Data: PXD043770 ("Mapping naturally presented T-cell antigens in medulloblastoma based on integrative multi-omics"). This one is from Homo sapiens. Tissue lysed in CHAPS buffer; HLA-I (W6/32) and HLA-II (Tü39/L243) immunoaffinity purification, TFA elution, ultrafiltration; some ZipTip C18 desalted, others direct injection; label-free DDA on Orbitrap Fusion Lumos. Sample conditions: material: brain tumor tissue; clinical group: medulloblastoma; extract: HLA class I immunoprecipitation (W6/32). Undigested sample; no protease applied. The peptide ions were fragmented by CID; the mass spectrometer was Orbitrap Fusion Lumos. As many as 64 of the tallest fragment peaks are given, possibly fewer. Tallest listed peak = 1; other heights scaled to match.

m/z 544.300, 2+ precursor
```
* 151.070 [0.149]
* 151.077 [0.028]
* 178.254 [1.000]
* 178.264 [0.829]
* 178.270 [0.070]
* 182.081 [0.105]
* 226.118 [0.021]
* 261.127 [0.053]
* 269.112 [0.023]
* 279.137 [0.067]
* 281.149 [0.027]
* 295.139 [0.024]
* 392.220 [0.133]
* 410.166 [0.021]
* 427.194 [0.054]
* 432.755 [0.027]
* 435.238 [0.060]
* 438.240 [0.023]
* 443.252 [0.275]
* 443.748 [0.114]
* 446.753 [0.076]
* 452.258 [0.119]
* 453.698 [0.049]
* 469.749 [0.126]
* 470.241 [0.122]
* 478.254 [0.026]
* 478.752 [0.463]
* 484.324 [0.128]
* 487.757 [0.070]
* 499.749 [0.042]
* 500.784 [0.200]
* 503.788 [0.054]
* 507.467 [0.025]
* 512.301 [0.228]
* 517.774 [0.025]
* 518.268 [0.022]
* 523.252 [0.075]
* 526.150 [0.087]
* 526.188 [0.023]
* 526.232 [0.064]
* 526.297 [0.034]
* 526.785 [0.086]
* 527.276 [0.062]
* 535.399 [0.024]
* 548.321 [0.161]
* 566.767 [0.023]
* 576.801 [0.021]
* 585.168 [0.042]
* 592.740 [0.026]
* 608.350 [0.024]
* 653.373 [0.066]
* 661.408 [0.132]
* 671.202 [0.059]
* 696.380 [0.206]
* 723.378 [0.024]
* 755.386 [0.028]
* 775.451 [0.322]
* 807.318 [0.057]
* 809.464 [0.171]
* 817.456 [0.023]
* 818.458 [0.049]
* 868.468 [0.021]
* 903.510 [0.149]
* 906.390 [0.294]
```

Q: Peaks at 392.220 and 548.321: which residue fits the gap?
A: Here the gap is 156.101, a match for arginine (R) with its residue mass of 156.101.

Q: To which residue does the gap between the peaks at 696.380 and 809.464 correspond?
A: The match is leucine or isoleucine (L/I): gap 113.084, residue mass 113.084.

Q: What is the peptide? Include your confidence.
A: SPQNLRLM(ox)L (0.99)

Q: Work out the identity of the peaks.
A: 261.127 is y2-H2O; 279.137 is y2; 295.139 is b3-H2O; 392.220 is y3; 410.166 is b4-NH3; 427.194 is b4; 443.748 is y7-NH3^2+; 452.258 is y7^2+; 469.749 is b8-H2O^2+; 470.241 is b8-NH3^2+; 478.752 is b8^2+; 484.324 is y4-CH4SO; 500.784 is y8^2+; 512.301 is parent-CH4SO^2+; 523.252 is b5-NH3; 548.321 is y4; 661.408 is y5; 696.380 is b6; 775.451 is y6; 809.464 is b7; 903.510 is y7

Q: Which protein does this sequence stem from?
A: Fibrocystin-L (PKHD1L1, Q86WI1), residues 3836 to 3844.

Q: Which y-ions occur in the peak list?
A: y2, y3, y4, y5, y6, y7 and y8.

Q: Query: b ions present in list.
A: b4, b6, b7 and b8.